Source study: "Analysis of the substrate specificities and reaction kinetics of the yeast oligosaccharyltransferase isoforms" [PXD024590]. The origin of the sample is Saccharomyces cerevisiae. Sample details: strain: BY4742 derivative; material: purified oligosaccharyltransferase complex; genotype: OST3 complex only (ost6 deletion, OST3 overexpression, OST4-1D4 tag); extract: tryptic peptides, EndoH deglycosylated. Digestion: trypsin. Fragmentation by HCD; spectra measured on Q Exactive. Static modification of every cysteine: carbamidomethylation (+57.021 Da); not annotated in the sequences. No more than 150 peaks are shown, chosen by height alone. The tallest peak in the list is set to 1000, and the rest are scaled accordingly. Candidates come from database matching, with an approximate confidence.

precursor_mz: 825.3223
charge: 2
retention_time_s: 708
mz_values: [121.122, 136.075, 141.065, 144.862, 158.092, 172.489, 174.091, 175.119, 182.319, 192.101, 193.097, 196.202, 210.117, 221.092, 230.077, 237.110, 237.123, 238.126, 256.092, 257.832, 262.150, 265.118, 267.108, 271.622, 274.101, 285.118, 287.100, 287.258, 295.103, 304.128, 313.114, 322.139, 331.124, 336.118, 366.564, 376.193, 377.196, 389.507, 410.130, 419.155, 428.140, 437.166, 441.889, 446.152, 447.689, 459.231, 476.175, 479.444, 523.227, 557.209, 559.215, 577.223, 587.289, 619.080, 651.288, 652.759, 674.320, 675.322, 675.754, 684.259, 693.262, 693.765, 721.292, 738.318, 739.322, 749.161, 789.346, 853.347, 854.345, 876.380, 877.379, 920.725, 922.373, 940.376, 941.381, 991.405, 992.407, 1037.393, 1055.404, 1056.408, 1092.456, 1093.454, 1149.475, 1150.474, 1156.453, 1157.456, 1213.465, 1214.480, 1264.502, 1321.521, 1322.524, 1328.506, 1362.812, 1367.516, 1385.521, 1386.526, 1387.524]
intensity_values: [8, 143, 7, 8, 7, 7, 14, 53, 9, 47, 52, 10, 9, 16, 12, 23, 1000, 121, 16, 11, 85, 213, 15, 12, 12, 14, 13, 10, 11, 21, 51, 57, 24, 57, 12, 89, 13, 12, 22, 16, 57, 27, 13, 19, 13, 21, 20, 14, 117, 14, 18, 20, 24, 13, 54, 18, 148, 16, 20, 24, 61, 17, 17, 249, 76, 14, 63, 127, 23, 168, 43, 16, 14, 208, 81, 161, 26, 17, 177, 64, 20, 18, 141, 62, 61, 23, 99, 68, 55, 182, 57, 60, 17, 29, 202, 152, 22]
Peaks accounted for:
175.119 y1
262.150 y2
376.193 y3
523.227 y4
651.288 y5
738.318 y6
853.347 y7
940.376 y8
1055.404 y9
1156.453 y10
1213.465 y11
1328.506 y12
1385.521 y13
693.262 y13++
265.118 b2
322.139 b3
437.166 b4
158.092 y1-NH3
459.231 y4-CH4SO
587.289 y5-CH4SO
674.320 y6-CH4SO
721.292 y6-NH3
789.346 y7-CH4SO
876.380 y8-CH4SO
922.373 y8-H2O
991.405 y9-CH4SO
1037.393 y9-H2O
1092.456 y10-CH4SO
1149.475 y11-CH4SO
1264.502 y12-CH4SO
1321.521 y13-CH4SO
1367.516 y13-H2O
684.259 y13-H2O++
304.128 b3-H2O
419.155 b4-H2O
476.175 b5-H2O
577.223 b6-H2O
237.123 a2
193.097 int YG-CO
221.092 int YG
230.077 int GDG
256.092 int DGT-H2O
274.101 int DGT
313.114 int DSQ-H2O
331.124 int DSQ
336.118 int YGD
136.075 immonium Y
238.126 a2 isotope
377.196 y3 isotope
675.322 y6-CH4SO isotope
693.765 y13++ isotope
739.322 y6 isotope
854.345 y7 isotope
877.379 y8-CH4SO isotope
941.381 y8 isotope
992.407 y9-CH4SO isotope
1056.408 y9 isotope
1093.454 y10-CH4SO isotope
1150.474 y11-CH4SO isotope
1157.456 y10 isotope
1322.524 y13-CH4SO isotope
1386.526 y13 isotope
1387.524 y13 2nd isotope
Top candidate: TYGDGTDSDSQM[Oxidation]NSR [99%]
Modifications: oxidation on M12
Backbone bonds with an ion: 13 of 14
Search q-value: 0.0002
Organism: Saccharomyces cerevisiae
Precursor neutral mass: 1648.630 Da
Residues the ladder does not order: T1-Y2